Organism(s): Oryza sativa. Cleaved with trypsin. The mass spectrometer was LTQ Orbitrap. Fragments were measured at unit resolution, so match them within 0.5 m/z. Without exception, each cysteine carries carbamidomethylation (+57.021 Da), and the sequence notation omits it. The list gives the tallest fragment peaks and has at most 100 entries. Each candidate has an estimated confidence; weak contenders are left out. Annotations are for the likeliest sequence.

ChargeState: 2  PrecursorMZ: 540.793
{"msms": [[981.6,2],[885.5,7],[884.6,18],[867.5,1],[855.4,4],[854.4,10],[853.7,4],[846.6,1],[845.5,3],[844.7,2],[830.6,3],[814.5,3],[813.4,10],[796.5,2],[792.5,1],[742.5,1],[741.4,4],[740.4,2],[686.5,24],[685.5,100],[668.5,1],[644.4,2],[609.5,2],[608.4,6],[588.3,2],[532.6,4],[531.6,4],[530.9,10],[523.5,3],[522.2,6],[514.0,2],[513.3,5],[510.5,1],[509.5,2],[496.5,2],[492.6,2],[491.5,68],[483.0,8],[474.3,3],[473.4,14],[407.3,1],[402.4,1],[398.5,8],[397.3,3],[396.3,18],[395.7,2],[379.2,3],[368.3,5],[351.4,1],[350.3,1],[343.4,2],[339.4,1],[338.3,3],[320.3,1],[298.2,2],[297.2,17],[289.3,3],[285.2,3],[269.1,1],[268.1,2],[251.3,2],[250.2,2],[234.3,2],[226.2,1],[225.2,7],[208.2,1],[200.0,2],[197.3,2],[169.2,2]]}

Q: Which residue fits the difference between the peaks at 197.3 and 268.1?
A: The separation is 70.8, consistent with alanine (A) at residue mass 71.0.

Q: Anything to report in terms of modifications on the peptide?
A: No modification to report.

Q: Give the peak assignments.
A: 169.2: a_2+, 197.3: b_2+, 250.2: b_3-H2O+, 268.1: b_3+, 289.3: y_2+, 343.4: y_6++, 368.3: a_4+, 379.2: b_4-NH3+, 396.3: b_4+, 397.3: b_4+ 13C, 473.4: y_4+, 474.3: y_4+ 13C, 491.5: y_9++, 588.3: y_5+, 608.4: b_6+, 609.5: b_6+ 13C, 685.5: y_6+, 686.5: y_6+ 13C, 796.5: y_7-NH3+, 813.4: y_7+, 814.5: y_7+ 13C, 884.6: y_8+, 885.5: y_8+ 13C

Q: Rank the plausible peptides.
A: VPAQPDALNR
Confidence: confident
Not ruled out: none found